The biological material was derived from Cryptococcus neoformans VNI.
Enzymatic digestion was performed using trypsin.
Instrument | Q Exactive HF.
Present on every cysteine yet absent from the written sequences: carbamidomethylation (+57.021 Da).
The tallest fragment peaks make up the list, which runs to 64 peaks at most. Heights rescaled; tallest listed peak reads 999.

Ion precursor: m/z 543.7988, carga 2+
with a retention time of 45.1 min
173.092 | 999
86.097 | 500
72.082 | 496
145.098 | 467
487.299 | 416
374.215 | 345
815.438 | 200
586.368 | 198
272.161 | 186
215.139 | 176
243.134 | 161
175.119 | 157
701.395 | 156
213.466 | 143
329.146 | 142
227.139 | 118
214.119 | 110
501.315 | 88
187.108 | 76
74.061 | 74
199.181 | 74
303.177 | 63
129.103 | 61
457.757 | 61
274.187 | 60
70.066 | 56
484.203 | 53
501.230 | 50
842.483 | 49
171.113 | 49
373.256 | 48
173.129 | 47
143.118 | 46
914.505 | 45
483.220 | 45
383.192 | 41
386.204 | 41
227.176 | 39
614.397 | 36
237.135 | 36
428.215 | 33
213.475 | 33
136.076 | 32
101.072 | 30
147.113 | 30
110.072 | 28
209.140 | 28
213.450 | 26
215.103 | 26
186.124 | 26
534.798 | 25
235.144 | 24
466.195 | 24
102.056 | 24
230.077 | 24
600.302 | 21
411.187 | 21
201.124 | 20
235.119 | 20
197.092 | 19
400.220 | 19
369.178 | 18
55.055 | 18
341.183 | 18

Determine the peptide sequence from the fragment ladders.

The precursor ion at m/z 543.7988 carries charge 2+, so its neutral mass is 1085.583 Da.

Starting from water plus a proton (19.018), the y series reads from the C-terminus:
y1 175.119: +156.101 = R
y2 303.177: +128.058 = Q
y3 374.215: +71.038 = A
y4 487.299: +113.084 = L/I
y5 586.368: +99.069 = V
y6 701.395: +115.027 = D
y7 815.438: +114.043 = N
y8 914.505: +99.067 = V
From: last y ion; to: whole peptide (MH+); difference: 172.09 = a mass that would fit A + T

b series, read from the N-terminus, beginning at a proton (1.007):
b2 173.092: +172.085 = a mass that would fit A + T
b3 272.161: +99.069 = V
b4 386.204: +114.043 = N
b5 501.230: +115.026 = D
b6 600.302: +99.072 = V

From these steps alone: [gap 172.085]VNDVLAQR. Leu and Ile weigh the same, so both are written L.

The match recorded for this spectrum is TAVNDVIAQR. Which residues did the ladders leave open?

The gap of 172.085 is TA, calculated 172.085.
Calculated mass 1085.583 Da; observed 1085.583 Da.

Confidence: confident
Marked peaks: 72.082: imm(V) | 74.061: a1 | 86.097: imm(L/I) | 101.072: imm(Q) | 143.118: int(AV-CO) | 145.098: a2 | 171.113: int(AV) | 173.092: b2 | 175.119: y1 | 186.124: int(VN-CO) | 187.108: int(DV-CO) | 214.119: int(VN) | 215.103: int(DV) | 230.077: int(ND) | 272.161: b3 | 303.177: y2 | 329.146: int(VND) | 369.178: b4-NH3 | 374.215: y3 | 386.204: b4 | 428.215: int(VNDV) | 457.757: y8^2 | 483.220: b5-H2O | 484.203: b5-NH3 | 487.299: y4 | 501.230: b5 | 534.798: parent-H2O^2 | 586.368: y5 | 600.302: b6 | 701.395: y6 | 815.438: y7 | 914.505: y8
Probable second peptide in the scan: IENNLQVVR (2+), giving 243.134: b2 | 274.187: y2 | 373.256: y3 | 501.315: y4 | 614.397: y5 | 842.483: y7